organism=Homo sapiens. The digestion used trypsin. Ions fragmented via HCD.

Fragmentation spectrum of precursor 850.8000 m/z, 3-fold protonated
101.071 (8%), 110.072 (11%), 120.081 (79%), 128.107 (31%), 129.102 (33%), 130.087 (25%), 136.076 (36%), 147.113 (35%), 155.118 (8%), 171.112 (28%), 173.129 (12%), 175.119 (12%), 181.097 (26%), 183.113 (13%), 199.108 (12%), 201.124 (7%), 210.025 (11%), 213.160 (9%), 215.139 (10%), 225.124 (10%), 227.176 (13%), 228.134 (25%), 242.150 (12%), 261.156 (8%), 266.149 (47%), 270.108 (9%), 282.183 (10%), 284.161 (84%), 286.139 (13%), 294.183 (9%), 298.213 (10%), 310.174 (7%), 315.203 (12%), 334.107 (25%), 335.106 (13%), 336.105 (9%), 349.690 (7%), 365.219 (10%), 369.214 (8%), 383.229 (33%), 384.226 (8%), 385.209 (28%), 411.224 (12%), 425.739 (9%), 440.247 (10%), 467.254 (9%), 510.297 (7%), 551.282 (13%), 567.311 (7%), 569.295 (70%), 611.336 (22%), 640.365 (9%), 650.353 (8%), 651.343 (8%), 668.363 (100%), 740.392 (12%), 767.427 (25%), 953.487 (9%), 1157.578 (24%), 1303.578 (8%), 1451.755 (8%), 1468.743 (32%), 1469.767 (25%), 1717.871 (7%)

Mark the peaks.
147.113 is y1 +K; 310.174 is y2 +Y; 411.224 is y3 +T; 510.297 is y4 +V; 611.336 is y5 +T; 740.392 is y6 +E; 953.487 is y8 +NV; 1157.578 is y10 +GF; 1468.743 is y13 +PTI; 284.161 is b2 +(ac)-LQ; 383.229 is b3 +V; 440.247 is b4 +G; 569.295 is b5 +E; 668.363 is b6 +V; 767.427 is b7 +V; 129.102 is y1-18; 130.087 is y1-17; 1451.755 is y13-17; 266.149 is b2-18; 365.219 is b3-18; 551.282 is b5-18; 650.353 is b6-18; 651.343 is b6-17; 128.107 is a1; 640.365 is a6; 171.112 is internal-IG; 173.129 is internal-VT-28; 181.097 is internal-PT-18; 183.113 is internal-VT-18; 199.108 is internal-PT; 201.124 is internal-VT; 215.139 is internal-TI; 228.134 is internal-QV; 286.139 is internal-VGE; 369.214 is internal-PTIG; 385.209 is internal-VGEV; 101.071 is imm Q; 120.081 is imm F; 136.076 is imm Y

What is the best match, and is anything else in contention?
(ac)-LQVGEVVTTIPTIGFNVETVTYK
Chance of being right: 0.90

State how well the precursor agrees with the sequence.
We calculate m/z 850.7949, so the error is +6.0 ppm.

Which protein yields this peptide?
ADP-ribosylation factor-like protein 1 (ARL1, P40616), residues 37 to 59.

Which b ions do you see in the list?
b2, b3, b4, b5, b6 and b7.